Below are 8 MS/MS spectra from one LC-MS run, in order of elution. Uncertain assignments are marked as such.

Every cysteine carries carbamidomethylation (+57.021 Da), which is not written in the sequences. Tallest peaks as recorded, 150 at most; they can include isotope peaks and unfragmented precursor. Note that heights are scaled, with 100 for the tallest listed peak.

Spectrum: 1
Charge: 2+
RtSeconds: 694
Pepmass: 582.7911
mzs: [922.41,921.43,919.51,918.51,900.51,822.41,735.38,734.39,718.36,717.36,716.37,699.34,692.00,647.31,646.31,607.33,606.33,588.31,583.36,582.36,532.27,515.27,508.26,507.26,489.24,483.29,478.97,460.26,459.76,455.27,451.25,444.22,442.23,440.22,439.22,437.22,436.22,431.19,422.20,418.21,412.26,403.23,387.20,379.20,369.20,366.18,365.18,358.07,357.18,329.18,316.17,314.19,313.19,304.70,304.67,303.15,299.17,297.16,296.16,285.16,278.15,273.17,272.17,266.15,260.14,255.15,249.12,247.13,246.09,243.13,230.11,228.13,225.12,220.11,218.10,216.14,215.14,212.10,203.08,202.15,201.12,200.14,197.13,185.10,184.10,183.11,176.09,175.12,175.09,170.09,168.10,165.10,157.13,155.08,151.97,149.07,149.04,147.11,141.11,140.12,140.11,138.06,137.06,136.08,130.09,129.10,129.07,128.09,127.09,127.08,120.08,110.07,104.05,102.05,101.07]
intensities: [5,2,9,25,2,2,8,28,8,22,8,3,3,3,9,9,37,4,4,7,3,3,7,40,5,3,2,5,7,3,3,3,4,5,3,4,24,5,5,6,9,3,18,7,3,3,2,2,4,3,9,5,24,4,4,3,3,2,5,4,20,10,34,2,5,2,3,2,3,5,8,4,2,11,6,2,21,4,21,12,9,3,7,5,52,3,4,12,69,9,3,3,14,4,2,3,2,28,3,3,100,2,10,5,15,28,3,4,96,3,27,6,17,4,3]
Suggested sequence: AMK(+100.02)QVAGTMK
Confidence: 99%
Cleavages seen: 8 of 9
Protein: ATP synthase F(1) complex subunit alpha, mitochondrial (Atp5f1a, Q03265)
Stretches of unproven order: A1-M2
Peak annotations: imm. Q at 101.07, imm. M at 104.05, y1-H2O at 129.10, y1-NH3 at 130.09, y1 at 147.11, a2 at 175.09, a2 iso1 at 176.09, b2 at 203.08, int. AGT-H2O at 212.10, int. VAG at 228.13, int. AGT at 230.11, y2-H2O at 260.14, y2 at 278.15, int. QVA at 299.17, int. VAGT at 329.18, b6^2 at 365.18, y3 at 379.20, y4-H2O at 418.21, b3 at 431.19, y4 at 436.22, y4 iso1 at 437.22, y5-H2O at 489.24, y5 at 507.26, y5 iso1 at 508.26, y6-H2O at 588.31, y6 at 606.33, y6 iso1 at 607.33, y7-H2O at 716.37, y7-NH3 at 717.36, y7-NH3 iso1 at 718.36, y7 at 734.39, y7 iso1 at 735.38

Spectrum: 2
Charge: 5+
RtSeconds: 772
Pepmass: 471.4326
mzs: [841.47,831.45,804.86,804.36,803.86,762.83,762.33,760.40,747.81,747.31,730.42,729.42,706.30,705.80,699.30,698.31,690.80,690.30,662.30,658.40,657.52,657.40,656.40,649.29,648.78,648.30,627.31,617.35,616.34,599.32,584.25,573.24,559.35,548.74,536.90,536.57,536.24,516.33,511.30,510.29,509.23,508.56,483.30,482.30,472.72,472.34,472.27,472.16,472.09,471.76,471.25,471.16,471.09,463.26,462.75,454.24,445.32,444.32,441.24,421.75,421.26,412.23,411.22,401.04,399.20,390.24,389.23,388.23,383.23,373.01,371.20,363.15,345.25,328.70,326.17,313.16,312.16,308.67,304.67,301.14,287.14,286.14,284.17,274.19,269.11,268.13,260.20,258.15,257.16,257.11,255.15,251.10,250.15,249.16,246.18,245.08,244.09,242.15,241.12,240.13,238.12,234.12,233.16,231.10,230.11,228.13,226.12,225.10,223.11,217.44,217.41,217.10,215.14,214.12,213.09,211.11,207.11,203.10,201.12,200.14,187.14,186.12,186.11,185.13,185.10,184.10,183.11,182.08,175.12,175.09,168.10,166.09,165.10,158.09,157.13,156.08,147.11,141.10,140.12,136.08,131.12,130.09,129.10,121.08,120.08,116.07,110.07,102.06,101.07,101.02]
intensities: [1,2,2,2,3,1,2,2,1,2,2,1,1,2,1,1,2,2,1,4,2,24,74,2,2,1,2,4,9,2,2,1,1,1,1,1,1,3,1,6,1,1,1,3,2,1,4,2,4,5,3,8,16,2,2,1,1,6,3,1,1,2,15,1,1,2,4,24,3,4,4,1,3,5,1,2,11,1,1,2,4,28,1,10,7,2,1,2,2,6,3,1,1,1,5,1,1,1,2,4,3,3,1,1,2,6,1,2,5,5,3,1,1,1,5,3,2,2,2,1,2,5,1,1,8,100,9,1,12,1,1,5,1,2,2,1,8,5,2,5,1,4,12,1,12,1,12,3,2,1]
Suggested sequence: LNFSHGTHEYHAETIK(+100.02)NVR
Confidence: 90%
Cleavages seen: 8 of 18
Protein: Pyruvate kinase PKM (Pkm, P52480)
Stretches of unproven order: L1-N2, F3-H11, A12-E13
Peak annotations: imm. E at 102.06, imm. H at 110.07, imm. F at 120.08, imm. F iso1 at 121.08, imm. Y at 136.08, y1-NH3 at 158.09, y1 at 175.12, a2 at 200.14, b2-NH3 at 211.11, b2 at 228.13, y2-NH3 at 257.16, y2 at 274.19, y4^2 at 308.67, y3-NH3 at 371.20, y3 at 388.23, y3 iso1 at 389.23, y3 iso2 at 390.24, b13^3 at 508.56, y4-NH3 at 599.32, y4 at 616.34, y4 iso1 at 617.35, b11^2 at 662.30, y5 at 729.42, b13^2 at 762.33, b13^2 iso1 at 762.83, b14-H2O^2 at 803.86, b14-H2O^2 iso1 at 804.36, b14-H2O^2 iso2 at 804.86

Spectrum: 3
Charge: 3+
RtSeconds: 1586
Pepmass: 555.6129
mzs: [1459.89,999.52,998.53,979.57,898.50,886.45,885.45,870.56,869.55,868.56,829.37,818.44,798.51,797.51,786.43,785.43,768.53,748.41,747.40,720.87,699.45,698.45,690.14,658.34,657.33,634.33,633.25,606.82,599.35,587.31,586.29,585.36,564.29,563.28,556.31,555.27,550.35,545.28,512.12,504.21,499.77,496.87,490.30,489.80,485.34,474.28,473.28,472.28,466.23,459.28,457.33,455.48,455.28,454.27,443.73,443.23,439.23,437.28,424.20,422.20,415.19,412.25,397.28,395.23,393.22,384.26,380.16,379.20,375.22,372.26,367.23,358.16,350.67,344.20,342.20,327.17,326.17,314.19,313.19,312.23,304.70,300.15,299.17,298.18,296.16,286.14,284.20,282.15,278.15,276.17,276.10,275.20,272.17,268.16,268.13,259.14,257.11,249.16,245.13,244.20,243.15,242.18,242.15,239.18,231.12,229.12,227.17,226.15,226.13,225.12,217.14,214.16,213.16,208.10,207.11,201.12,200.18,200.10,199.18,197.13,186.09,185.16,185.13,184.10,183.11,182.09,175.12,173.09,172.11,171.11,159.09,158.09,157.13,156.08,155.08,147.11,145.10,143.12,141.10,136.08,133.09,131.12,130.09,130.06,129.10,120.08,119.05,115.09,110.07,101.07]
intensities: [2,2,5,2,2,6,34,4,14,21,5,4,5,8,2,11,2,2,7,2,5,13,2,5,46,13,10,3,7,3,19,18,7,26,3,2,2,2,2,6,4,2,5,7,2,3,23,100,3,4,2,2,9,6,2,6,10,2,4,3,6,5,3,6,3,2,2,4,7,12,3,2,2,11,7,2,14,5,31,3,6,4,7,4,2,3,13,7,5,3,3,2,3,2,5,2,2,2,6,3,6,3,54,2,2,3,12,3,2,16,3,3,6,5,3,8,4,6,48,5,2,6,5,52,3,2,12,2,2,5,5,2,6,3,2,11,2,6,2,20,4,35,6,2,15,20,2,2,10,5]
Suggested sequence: M(+15.99)QK(+100.02)EITALAPSTMK
Confidence: 90%
Cleavages seen: 10 of 13
Stretches of unproven order: M1-Q2, I5-T6, L8-A9
Peak annotations: imm. Q at 101.07, y1-H2O at 129.10, y1-NH3 at 130.09, y1 at 147.11, b2 at 276.10, y2 at 278.15, y5^2 at 282.15, y3 at 379.20, b6-H2O^2 at 415.19, b6^2 at 424.20, y4 at 466.23, b3 at 504.21, y5-H2O at 545.28, y5 at 563.28, y5 iso1 at 564.29, b4 at 633.25, y7 at 747.40, y7 iso1 at 748.41, y8 at 818.44, b6-H2O at 829.37

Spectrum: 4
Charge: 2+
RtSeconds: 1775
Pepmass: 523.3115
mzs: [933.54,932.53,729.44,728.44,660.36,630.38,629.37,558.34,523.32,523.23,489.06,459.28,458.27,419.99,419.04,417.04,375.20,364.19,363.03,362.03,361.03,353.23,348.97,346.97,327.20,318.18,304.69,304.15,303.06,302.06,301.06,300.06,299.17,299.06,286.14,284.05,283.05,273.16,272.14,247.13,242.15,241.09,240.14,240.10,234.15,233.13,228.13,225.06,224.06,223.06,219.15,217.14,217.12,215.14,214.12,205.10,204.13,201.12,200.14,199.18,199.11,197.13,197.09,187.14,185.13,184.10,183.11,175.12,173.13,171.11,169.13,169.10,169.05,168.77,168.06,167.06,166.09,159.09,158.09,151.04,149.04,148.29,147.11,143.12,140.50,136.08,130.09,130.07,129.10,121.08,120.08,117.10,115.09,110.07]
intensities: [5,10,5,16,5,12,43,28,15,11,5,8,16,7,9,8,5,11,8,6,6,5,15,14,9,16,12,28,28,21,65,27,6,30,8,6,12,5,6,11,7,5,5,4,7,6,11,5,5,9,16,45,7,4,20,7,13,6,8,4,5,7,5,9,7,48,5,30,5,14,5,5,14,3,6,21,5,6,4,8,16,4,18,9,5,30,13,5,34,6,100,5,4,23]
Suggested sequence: LGFVAGVINR
Confidence: 90%
Cleavages seen: 6 of 9
Protein: V-type proton ATPase 116 kDa subunit a 1 (Atp6v0a1, Q9Z1G4)
Stretches of unproven order: G6-N9
Peak annotations: imm. F at 120.08, imm. F iso1 at 121.08, a2 at 143.12, y1-NH3 at 158.09, b2 at 171.11, y1 at 175.12, int. VAG at 228.13, y2-NH3 at 272.14, b3 at 318.18, int. VIN at 327.20, int. GFVA at 375.20, y5 at 558.34, y6 at 629.37, y6 iso1 at 630.38, y7 at 728.44, y7 iso1 at 729.44, y9 at 932.53, y9 iso1 at 933.54

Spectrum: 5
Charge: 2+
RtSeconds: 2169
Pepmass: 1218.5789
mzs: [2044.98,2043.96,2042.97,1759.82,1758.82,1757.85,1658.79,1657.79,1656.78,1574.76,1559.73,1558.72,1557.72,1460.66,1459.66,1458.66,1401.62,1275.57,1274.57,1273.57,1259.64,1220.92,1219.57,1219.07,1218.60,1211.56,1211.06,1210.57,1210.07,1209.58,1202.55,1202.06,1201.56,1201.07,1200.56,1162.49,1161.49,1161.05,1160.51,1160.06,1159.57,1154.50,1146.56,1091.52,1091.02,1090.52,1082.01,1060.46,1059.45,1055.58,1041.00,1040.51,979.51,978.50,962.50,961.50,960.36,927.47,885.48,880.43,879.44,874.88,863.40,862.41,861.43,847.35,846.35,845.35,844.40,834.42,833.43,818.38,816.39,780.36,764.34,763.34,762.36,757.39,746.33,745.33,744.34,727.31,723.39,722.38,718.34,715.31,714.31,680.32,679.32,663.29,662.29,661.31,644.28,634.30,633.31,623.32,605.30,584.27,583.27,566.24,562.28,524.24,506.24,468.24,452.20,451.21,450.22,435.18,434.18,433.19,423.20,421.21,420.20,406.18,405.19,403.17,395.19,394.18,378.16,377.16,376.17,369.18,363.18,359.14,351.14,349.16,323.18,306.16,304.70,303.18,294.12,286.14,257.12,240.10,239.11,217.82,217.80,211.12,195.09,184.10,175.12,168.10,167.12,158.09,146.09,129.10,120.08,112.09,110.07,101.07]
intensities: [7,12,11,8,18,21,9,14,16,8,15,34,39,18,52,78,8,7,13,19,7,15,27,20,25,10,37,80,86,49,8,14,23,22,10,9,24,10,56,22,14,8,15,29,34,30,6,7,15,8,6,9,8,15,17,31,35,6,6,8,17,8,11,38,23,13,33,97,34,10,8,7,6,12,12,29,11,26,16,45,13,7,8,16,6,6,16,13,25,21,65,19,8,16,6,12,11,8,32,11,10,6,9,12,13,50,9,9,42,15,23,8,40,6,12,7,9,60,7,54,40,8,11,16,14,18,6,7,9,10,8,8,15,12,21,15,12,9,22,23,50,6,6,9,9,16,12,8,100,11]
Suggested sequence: QQHGK(+100.02)TVVGQITVDMMYGGMR
Confidence: 99%
Cleavages seen: 16 of 20
Protein: Citrate synthase, mitochondrial (Cs, Q9CZU6)
Stretches of unproven order: G9-Q10, I11-T12, V13-D14
Peak annotations: a1 at 101.07, imm. H at 110.07, imm. R-NH3 at 112.09, y1-NH3 at 158.09, y1 at 175.12, int. HG at 195.09, b2-H2O at 239.11, b2-NH3 at 240.10, b2 at 257.12, int. GK(+100.02) at 286.14, y2 at 306.16, y3 at 363.18, b3-H2O at 376.17, b3-NH3 at 377.16, b3-NH3 iso1 at 378.16, b3 at 394.18, b3 iso1 at 395.19, y4-NH3 at 403.17, y4 at 420.20, y4 iso1 at 421.21, int. HGK(+100.02) at 423.20, b4-H2O at 433.19, b4-NH3 at 434.18, b4-NH3 iso1 at 435.18, b4 at 451.21, y5-NH3 at 566.24, y5 at 583.27, y5 iso1 at 584.27, b5-H2O at 661.31, b5-NH3 at 662.29, b5-NH3 iso1 at 663.29, b5 at 679.32, b5 iso1 at 680.32, y6 at 714.31, y6 iso1 at 715.31, b6-NH3 at 763.34, b6-NH3 iso1 at 764.34, b6 at 780.36, y7 at 845.35, y7 iso1 at 846.35, b7-NH3 at 862.41, b8 at 978.50, y9 at 1059.45, y9 iso1 at 1060.46, y19-NH3^2 at 1082.01, y19^2 at 1090.52, y19^2 iso1 at 1091.02, y19^2 iso2 at 1091.52, b10-NH3 at 1146.56, prec-H2O^2 at 1209.58, prec-NH3^2 at 1210.07, prec-NH3^2 iso1 at 1210.57, prec-NH3^2 iso2 at 1211.06, prec-NH3^2 iso3 at 1211.56, b11-NH3 at 1259.64, y11 at 1273.57, y11 iso1 at 1274.57, y11 iso2 at 1275.57, y13 at 1458.66, y13 iso1 at 1459.66, y13 iso2 at 1460.66, y14 at 1557.72, y14 iso1 at 1558.72, y14 iso2 at 1559.73, y15 at 1656.78, y15 iso1 at 1657.79, y15 iso2 at 1658.79, y16 at 1757.85, y18 at 2042.97, y18 iso1 at 2043.96, y18 iso2 at 2044.98

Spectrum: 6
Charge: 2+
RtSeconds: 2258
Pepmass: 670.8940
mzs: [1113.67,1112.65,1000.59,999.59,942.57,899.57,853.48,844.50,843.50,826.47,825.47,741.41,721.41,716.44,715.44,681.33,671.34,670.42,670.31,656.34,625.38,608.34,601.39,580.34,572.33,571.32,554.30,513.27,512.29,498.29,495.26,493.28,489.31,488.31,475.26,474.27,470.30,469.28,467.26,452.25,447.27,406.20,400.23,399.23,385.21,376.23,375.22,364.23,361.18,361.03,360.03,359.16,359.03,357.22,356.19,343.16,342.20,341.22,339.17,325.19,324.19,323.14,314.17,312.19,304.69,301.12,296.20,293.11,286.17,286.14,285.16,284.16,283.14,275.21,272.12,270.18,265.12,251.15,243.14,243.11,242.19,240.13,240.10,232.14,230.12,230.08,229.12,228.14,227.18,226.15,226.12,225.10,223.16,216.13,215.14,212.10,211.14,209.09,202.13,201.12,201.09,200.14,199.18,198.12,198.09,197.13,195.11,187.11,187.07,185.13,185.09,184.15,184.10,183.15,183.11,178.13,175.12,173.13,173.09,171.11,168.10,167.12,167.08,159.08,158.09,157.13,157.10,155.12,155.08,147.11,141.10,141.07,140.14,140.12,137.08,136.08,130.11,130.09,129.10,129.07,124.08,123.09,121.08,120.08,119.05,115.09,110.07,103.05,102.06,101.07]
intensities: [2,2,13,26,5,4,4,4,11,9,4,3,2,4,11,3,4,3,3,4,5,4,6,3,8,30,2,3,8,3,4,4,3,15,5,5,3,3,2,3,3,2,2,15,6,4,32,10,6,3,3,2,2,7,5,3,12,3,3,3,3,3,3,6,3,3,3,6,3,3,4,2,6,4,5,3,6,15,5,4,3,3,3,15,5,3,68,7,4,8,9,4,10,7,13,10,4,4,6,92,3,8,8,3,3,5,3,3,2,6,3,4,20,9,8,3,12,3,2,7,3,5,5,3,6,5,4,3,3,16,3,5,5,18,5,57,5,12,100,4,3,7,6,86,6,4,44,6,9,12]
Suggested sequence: DLIGVQNLLK(+100.02)K
Confidence: 99%
Cleavages seen: 9 of 10
Protein: Spectrin alpha chain, non-erythrocytic 1 (Sptan1, P16546)
Stretches of unproven order: D1-L2
Peak annotations: imm. Q at 101.07, y1-H2O at 129.10, y1-NH3 at 130.09, y1-H2O iso1 at 130.11, y1 at 147.11, a2 at 201.12, a2 iso1 at 202.13, b2 at 229.12, b2 iso1 at 230.12, int. IGV at 270.18, int. GVQ at 285.16, b3-H2O at 324.19, int. NLL at 341.22, b3 at 342.20, y2-H2O at 357.22, y2 at 375.22, y2 iso1 at 376.23, b4 at 399.23, b4 iso1 at 400.23, int. QNLL at 469.28, y3-H2O at 470.30, y3 at 488.31, y3 iso1 at 489.31, b5 at 498.29, y4 at 601.39, b6-H2O at 608.34, y5 at 715.44, y5 iso1 at 716.44, y6-NH3 at 826.47, y6 at 843.50, y6 iso1 at 844.50, b8 at 853.48, y7 at 942.57, y8 at 999.59, y8 iso1 at 1000.59

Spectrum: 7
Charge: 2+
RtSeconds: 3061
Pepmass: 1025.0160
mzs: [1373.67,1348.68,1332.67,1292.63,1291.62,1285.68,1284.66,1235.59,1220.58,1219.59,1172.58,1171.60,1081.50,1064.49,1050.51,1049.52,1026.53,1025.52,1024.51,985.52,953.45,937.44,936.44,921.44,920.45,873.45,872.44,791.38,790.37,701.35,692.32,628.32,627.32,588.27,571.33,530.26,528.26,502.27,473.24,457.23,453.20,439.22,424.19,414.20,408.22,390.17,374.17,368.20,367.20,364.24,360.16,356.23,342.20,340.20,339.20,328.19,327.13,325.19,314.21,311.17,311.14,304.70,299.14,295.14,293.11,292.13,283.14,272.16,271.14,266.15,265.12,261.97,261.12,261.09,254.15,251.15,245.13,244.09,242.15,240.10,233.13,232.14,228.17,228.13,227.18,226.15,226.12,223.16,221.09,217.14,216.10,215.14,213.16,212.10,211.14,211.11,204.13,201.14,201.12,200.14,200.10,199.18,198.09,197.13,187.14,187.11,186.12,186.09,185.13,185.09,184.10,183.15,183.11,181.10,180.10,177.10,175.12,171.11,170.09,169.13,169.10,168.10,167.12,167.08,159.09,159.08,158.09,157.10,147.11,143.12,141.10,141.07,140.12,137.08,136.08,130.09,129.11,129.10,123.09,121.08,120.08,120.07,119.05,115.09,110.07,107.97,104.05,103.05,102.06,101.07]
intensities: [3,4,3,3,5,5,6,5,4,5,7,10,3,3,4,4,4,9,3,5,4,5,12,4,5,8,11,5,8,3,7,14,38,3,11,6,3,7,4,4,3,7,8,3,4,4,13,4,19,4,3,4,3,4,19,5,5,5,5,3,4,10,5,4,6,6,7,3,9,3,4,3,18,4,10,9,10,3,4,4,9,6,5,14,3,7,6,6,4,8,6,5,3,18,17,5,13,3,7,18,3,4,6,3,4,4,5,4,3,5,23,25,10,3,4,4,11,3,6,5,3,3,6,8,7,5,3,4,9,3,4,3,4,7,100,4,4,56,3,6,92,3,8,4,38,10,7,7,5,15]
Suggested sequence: LMEVK(+100.02)LGELPSWIM(+15.99)MR
Confidence: 50%
Not ruled out: LMEVK(+100.02)LGELPSWIMM(+15.99)R (prob. 40%)
The fragments leave the site open.
Protein: ATP synthase F(0) complex subunit f, mitochondrial (Atp5mf, P56135)
Peak annotations under the best match: imm. E at 102.06, imm. M at 104.05, imm. R at 129.11, y1-NH3 at 158.09, imm. W at 159.09, y1 at 175.12, a2 at 217.14, b2 at 245.13, b3 at 374.17, y3 at 453.20, b4 at 473.24, b5 at 701.35, b14^2 at 872.44, y7 at 936.44, y7 iso1 at 937.44, y8 at 1049.52, y10 at 1235.59, y11 at 1348.68

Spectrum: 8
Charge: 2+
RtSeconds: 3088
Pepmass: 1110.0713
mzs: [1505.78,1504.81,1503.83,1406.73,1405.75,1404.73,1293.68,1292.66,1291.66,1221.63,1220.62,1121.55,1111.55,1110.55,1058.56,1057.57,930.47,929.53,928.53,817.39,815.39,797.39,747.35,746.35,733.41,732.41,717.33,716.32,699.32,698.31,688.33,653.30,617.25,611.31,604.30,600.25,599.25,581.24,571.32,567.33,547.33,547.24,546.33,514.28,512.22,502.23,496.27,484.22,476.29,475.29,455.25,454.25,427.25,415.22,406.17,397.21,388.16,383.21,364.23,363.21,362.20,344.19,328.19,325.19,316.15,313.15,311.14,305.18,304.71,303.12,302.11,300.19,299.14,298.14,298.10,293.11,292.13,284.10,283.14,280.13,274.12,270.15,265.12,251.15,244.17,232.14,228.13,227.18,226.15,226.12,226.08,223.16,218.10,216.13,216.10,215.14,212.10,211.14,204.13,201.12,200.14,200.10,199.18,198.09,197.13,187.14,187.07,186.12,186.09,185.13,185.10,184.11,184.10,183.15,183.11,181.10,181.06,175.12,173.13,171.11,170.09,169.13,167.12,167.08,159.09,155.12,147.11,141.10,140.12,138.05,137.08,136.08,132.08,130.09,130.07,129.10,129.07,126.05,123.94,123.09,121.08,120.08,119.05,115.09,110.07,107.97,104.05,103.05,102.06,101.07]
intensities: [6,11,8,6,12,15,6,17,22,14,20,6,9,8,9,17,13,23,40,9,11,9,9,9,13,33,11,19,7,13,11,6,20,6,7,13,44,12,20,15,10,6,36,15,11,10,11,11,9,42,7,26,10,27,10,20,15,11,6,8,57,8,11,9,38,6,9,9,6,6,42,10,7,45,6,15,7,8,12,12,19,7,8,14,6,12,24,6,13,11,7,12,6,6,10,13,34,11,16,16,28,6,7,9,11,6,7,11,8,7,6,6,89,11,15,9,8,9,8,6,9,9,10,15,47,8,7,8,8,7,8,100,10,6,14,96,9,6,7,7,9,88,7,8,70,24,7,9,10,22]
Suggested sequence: DWSK(+100.02)VVLAYEPVWAIGTGK
Confidence: 99%
Cleavages seen: 15 of 18
Protein: Triosephosphate isomerase (Tpi1, P17751)
Stretches of unproven order: D1-W2, S3-K4, P11-V12
Peak annotations: imm. E at 102.06, y1-H2O at 129.10, y1-NH3 at 130.09, imm. Y at 136.08, imm. Y iso1 at 137.08, y1 at 147.11, imm. W at 159.09, y2-H2O at 186.12, int. GTG-H2O at 198.09, y2 at 204.13, int. GTG at 216.10, a2 at 274.12, b2-H2O at 284.10, b2 at 302.11, b2 iso1 at 303.12, y3 at 305.18, y4-H2O at 344.19, y4 at 362.20, y4 iso1 at 363.21, int. PVW at 383.21, int. SK(+100.02)V-H2O at 397.21, int. SK(+100.02)V at 415.22, int. K(+100.02)VV at 427.25, int. PVWA at 454.25, int. PVWA iso1 at 455.25, y5 at 475.29, y5 iso1 at 476.29, int. WSK(+100.02)-H2O at 484.22, int. WSK(+100.02) at 502.23, y6 at 546.33, y6 iso1 at 547.33, int. PVWAI at 567.33, b4-H2O at 599.25, b4-H2O iso1 at 600.25, b4 at 617.25, b5-H2O at 698.31, b5-H2O iso1 at 699.32, b5 at 716.32, b5 iso1 at 717.33, y7 at 732.41, y7 iso1 at 733.41, b6-H2O at 797.39, b6 at 815.39, y9 at 928.53, y9 iso1 at 929.53, y10 at 1057.57, y11 at 1220.62, y11 iso1 at 1221.63, y12 at 1291.66, y12 iso1 at 1292.66, y13 at 1404.73, y13 iso1 at 1405.75, y14 at 1503.83

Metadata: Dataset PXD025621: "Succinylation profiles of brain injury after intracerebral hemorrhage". Sample origin: Mus musculus. Recorded for this sample: strain: C57BL/6; material: brain tissue; treatment: sham (saline injection); time: 3 days after surgery; extract: succinyllysine-enriched peptides. Cleaved with trypsin. Measured on Q Exactive HF (HCD).